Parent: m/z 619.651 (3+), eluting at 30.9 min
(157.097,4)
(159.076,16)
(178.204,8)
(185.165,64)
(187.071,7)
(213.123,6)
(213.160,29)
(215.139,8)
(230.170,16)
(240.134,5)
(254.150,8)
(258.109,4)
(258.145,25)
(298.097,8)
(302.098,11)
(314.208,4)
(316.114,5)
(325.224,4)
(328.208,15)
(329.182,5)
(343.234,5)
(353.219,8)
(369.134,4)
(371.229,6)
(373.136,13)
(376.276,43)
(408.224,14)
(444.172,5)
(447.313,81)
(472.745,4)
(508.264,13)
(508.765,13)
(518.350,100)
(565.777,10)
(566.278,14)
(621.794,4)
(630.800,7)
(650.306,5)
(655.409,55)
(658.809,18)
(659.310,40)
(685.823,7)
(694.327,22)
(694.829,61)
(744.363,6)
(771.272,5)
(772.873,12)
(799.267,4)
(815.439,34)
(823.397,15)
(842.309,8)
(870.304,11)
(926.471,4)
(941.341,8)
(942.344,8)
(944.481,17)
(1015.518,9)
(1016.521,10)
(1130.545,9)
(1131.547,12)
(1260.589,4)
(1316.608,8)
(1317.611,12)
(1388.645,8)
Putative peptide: VLTGVAGEDAEC[Carbamidomethyl]HAAK[TMT6plex]
Match probability: 99%
Formula: C75[13C]4H130N21[15N]O27S | Monoisotopic mass: 1855.9301 Da | Backbone bonds with an ion: 13 of 15 | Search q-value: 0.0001 | Order not fixed by the main ion series: V1-L2, G7-E8
Peak labels: internal GV (157.097), internal TG (159.076), a(2)+ (185.165), internal GE (187.071), b(2)+ (213.160), internal LT (215.139), tag ion (230.170), internal TGV-H2O (240.134), internal AGE (258.109), internal TGV (258.145), internal C[Carbamidomethyl]H (298.097), internal GED (302.098), b(3)+ (314.208), internal EDA (316.114), y(4)++ (328.208), internal TGVA (329.182), a(4)+ (343.234), b(4)-H2O+ (353.219), internal C[Carbamidomethyl]HA (369.134), b(4)+ (371.229), internal AGED (373.136), y(1)+ (376.276), y(5)++ (408.224), y(2)+ (447.313), y(6)++ (472.745), y(7)++ (508.264), y(7)++ isotope (508.765), y(3)+ (518.350), y(8)++ (565.777), y(8)++ isotope (566.278), y(4)+ (655.409), y(10)++ (658.809), y(11)++ (694.327), y(5)+ (815.439), y(6)-H2O+ (926.471), y(6)+ (944.481), y(7)+ (1015.518), y(7)+ isotope (1016.521), y(8)+ (1130.545), y(8)+ isotope (1131.547), y(10)+ (1316.608), y(10)+ isotope (1317.611)

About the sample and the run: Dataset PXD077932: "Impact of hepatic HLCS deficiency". Species sampled: Mus musculus. Recorded for this sample: run type: fraction series; material: liver; genotype: Hlcs floxed; time: 24 h fasted; tmt mix: eGFP-injected control and iCre-injected Hlcs liver knockout; fraction: 11. Digestion enzyme: trypsin. Instrument = Orbitrap Fusion Lumos; fragmentation = HCD.